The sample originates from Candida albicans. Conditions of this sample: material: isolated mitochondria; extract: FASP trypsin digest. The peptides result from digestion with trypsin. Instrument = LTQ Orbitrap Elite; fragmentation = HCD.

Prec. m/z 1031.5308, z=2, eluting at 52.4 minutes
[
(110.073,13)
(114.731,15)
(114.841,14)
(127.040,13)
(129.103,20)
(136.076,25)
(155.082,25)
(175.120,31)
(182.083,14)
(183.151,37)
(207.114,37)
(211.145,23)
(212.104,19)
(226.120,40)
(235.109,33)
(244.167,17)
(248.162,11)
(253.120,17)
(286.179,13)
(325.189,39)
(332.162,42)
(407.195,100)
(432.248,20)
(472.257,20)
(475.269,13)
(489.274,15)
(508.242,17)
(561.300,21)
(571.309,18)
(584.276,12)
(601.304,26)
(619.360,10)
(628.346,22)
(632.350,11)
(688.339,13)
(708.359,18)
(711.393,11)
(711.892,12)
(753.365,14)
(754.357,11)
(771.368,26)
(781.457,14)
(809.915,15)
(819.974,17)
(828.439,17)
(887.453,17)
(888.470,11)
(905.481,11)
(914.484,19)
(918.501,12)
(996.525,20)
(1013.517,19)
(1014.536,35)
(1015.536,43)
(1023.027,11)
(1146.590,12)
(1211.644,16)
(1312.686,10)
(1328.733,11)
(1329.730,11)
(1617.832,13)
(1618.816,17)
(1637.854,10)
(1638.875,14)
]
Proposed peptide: AYPLPAHHKPNLTNTPGAY (confidence 99%)
Formula: C95H140N26O26 | Calculated monoisotopic mass: 2061.0432 Da | Mass error: +1.9 ppm | Intensity explained: 40% | From protein: NADH dehydrogenase [ubiquinone] 1 alpha subcomplex subunit (CAALFM_C302190CA, Q5AJG7) | Taxon: Candida albicans | Neutral mass: 2061.047 Da | Peptide ends: one end was not made by the enzyme | Order not fixed by the main ion series: A1-Y2, P5-H7, K9-N14, P16-G17
Identified fragments: 182.083 is y1 +Y | 253.120 is y2 +A | 407.195 is y4 +PG | 508.242 is y5 +T | 1312.686 is y12 | 1617.832 is y15 +PAH | 914.484 is y17++ +PL | 235.109 is b2 +AY | 332.162 is b3 +P | 887.453 is b8 | 828.439 is b15++ | 905.481 is b17++ +PG | 711.892 is b13-H2O++ | 1637.854 is b15-H2O | 207.114 is a2 | 1023.027 is precursor-NH3++ | 226.120 is internal PGA | 325.189 is internal PNL | 571.309 is internal PAHHK | 110.073 is Imm-H | 136.076 is Imm-Y